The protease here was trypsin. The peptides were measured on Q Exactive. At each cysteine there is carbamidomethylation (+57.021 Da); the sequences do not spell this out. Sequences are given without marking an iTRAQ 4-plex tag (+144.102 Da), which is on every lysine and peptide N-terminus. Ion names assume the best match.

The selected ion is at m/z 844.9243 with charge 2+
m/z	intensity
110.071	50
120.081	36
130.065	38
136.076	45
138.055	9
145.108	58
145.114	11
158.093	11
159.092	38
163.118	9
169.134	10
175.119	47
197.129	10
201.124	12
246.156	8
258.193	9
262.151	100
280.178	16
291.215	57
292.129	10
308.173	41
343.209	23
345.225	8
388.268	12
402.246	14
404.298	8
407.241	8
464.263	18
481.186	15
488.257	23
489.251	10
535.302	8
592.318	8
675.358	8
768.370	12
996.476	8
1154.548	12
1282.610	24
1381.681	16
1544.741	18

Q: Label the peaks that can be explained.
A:
175.12  y(1) +R
262.15  y(2) +S
768.37  y(6)
996.48  y(8) +VE
1154.55  y(10) +GT
1282.61  y(12) +GA
1381.68  y(13) +V
308.17  b(1) +Y
407.24  b(2) +V
464.26  b(3) +G
535.30  b(4) +A
592.32  b(5) +G
158.09  y(1)-NH3
675.36  b(6)-H2O
280.18  a(1)
201.12  int. TV
120.08  immonium F
136.08  immonium Y
145.11  cleaved tag

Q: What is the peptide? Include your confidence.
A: YVGAGTVEFIMDSR, probability 0.99

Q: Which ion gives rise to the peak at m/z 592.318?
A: m/z: 592.318 | Ion: b(5) | Description: the first 5 residues (YVGAG), charge 1+

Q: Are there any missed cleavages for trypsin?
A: Missed cleavages: none.

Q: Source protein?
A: Methylcrotonoyl-CoA carboxylase subunit alpha, mitochondrial (Mccc1, Q99MR8), residues 311 to 324.

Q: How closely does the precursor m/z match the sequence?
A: Error -1.2 ppm vs. calculated m/z 844.9253.